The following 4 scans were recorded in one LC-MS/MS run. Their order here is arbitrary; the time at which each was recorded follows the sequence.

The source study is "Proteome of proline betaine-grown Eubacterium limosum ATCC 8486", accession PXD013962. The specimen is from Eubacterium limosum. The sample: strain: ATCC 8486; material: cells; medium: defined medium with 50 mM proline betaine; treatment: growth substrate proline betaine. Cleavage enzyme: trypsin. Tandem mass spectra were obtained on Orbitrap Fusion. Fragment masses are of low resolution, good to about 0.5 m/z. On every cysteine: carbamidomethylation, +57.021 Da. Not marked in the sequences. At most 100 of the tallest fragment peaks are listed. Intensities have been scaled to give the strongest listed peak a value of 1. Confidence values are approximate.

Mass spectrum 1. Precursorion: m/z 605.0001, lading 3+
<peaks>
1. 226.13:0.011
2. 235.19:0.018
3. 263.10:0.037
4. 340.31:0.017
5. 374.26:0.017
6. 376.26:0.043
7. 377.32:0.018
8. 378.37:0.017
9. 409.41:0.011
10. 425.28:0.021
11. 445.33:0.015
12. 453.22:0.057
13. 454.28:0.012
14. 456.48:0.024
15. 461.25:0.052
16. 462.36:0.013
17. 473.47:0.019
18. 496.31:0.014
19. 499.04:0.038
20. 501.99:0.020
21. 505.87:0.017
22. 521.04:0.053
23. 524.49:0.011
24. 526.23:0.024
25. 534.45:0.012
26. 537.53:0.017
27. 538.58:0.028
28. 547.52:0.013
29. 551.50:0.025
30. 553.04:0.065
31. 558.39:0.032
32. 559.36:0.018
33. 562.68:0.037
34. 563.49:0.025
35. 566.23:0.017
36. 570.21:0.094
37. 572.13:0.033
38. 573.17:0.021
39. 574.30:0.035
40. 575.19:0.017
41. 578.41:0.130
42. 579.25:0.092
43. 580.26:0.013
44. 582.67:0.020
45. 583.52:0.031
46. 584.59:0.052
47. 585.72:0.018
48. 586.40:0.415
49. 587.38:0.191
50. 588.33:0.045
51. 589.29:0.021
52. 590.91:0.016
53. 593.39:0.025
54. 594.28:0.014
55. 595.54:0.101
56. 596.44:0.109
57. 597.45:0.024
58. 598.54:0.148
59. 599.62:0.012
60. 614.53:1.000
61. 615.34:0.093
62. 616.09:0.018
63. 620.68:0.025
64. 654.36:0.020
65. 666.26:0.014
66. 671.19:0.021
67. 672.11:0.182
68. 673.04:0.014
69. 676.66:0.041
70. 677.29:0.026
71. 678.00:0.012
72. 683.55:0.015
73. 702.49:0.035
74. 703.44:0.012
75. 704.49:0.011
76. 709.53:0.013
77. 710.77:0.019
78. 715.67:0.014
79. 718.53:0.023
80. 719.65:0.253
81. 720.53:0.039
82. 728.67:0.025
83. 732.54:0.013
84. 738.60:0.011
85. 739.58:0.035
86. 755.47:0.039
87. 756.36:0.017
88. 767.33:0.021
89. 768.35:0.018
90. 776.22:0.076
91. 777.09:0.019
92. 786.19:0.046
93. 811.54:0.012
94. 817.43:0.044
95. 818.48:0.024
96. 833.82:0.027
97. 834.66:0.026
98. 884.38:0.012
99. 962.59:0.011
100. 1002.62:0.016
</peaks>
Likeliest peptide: VYLPIPQNADQISNIK (secure, 99%)
Labelled peaks: 263.10: b2 | 376.26: b3 | 461.25: y4 | 462.36: y4 isotope | 501.99: y9++ | 574.30: y5 | 575.19: y5 isotope | 586.40: b5 | 587.38: b5 isotope | 614.53: y11++ | 702.49: y6 | 703.44: y6 isotope | 719.65: y13++ | 817.43: y7 | 818.48: y7 isotope
tR = 31.3 min

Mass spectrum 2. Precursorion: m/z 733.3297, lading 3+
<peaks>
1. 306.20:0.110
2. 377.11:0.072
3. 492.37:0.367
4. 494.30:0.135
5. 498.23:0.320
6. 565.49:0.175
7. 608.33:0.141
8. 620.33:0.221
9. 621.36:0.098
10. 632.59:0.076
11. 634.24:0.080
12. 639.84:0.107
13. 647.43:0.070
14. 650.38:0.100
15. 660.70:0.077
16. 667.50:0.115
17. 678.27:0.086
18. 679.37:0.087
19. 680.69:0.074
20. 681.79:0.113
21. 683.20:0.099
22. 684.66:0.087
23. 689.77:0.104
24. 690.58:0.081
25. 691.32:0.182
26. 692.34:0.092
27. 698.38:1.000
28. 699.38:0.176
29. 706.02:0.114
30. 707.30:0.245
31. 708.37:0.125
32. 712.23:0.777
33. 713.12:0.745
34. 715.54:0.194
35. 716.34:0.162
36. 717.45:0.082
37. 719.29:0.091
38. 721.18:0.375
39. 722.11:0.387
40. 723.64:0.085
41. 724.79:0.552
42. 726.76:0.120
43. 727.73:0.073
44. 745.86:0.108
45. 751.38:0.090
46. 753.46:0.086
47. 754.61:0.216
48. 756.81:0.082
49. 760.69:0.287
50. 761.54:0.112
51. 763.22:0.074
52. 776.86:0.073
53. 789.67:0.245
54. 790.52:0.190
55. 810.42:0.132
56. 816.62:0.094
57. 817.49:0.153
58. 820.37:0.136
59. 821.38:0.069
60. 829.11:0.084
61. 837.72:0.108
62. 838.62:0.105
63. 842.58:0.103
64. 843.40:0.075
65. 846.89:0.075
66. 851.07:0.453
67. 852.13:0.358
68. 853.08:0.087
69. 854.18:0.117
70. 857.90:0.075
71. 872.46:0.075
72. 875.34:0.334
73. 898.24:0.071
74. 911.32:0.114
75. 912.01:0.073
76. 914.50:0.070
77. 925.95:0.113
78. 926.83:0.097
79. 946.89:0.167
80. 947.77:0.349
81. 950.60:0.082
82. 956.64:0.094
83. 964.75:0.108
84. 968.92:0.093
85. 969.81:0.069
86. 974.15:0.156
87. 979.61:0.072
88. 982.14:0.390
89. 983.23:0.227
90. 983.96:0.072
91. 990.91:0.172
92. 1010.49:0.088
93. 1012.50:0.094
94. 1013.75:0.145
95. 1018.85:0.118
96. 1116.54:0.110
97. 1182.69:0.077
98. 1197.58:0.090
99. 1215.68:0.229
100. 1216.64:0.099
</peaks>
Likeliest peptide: DDGPLPGVYSDVYEAQDAMR (secure, 99%)
Labelled peaks: 306.20: y2 | 377.11: y3 | 492.37: y4 | 498.23: b5 | 608.33: b12++ | 620.33: y5 | 621.36: y5 isotope | 689.77: b13++ | 691.32: y6 | 692.34: y6 isotope | 724.79: y12++ | 751.38: b8 | 754.61: b14++ | 820.37: y7 | 821.38: y7 isotope | 851.07: y15++ | 854.18: b16++ | 911.32: b17++ | 914.50: b9 | 946.89: b18++ or y17-H2O++ | 1012.50: b19++ | 1116.54: b11 | 1197.58: y10 | 1215.68: b12 | 1216.64: b12 isotope
tR = 34.1 min

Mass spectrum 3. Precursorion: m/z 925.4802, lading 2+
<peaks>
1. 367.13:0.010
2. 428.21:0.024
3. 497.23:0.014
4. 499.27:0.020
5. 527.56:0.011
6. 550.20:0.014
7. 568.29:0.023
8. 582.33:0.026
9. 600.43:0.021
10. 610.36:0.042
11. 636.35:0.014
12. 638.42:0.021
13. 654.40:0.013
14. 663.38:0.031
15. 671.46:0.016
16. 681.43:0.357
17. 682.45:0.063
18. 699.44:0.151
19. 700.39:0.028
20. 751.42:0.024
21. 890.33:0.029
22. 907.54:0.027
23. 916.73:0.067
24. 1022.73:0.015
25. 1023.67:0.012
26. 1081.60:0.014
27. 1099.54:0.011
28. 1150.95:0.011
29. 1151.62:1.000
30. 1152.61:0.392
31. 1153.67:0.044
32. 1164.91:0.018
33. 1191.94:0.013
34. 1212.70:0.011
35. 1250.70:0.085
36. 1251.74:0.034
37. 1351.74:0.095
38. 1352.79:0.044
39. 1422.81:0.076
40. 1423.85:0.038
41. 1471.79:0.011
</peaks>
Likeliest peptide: AGADIATVPFGVIMQMTK (secure, 99%)
Labelled peaks: 428.21: b5 | 499.27: b6 | 582.33: b7-H2O | 600.43: b7 | 638.42: y5 | 681.43: b8-H2O | 682.45: b8-H2O isotope | 699.44: b8 | 700.39: b8 isotope | 751.42: y6 | 907.54: y8 | 916.73: precursor-H2O++ | 1081.60: b12-H2O | 1151.62: y10 | 1152.61: y10 isotope | 1212.70: b13 | 1250.70: y11 | 1251.74: y11 isotope | 1351.74: y12 | 1352.79: y12 isotope | 1422.81: y13 | 1423.85: y13 isotope | 1471.79: b15
tR = 39.2 min

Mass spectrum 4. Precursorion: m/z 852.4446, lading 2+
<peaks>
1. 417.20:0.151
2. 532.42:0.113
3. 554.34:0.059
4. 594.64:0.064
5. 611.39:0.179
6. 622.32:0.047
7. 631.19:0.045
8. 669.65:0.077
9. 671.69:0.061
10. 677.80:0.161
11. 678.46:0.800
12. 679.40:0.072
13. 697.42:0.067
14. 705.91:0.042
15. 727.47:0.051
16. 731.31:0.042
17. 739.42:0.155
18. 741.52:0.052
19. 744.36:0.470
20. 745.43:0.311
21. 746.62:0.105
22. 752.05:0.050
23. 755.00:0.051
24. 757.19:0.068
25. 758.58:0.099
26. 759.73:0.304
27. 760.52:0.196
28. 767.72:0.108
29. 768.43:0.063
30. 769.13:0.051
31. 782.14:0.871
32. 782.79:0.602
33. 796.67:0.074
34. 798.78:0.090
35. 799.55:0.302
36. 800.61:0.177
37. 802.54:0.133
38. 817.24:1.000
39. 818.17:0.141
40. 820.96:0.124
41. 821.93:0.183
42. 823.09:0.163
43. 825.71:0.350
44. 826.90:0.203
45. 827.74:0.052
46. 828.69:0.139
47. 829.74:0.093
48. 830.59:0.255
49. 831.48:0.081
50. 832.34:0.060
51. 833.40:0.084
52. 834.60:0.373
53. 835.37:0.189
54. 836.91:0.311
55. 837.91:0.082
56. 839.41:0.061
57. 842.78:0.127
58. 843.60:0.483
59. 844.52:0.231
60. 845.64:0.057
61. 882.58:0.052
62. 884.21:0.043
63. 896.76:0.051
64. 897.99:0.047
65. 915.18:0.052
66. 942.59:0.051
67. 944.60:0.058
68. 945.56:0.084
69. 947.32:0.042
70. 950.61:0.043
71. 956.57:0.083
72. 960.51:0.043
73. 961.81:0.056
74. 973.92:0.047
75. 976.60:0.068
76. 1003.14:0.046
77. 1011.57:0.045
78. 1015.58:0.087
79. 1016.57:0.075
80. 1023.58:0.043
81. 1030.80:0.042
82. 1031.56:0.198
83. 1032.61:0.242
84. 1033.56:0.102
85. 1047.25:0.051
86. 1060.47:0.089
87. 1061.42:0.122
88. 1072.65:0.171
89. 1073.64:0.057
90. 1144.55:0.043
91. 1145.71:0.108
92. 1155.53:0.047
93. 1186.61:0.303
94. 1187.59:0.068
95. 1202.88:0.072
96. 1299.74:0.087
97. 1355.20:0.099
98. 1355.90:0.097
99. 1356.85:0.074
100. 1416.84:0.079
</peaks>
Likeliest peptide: AVSFINGYLQGHEIR (secure, 99%)
Labelled peaks: 417.20: y3 | 554.34: y4 | 611.39: y5 | 739.42: y6 | 767.72: y13++ | 817.24: y14++ | 843.60: precursor-H2O++ | 1015.58: y8 | 1072.65: y9 | 1073.64: y9 isotope | 1186.61: y10 | 1187.59: y10 isotope | 1299.74: y11 | 1416.84: b13
tR = 29.2 min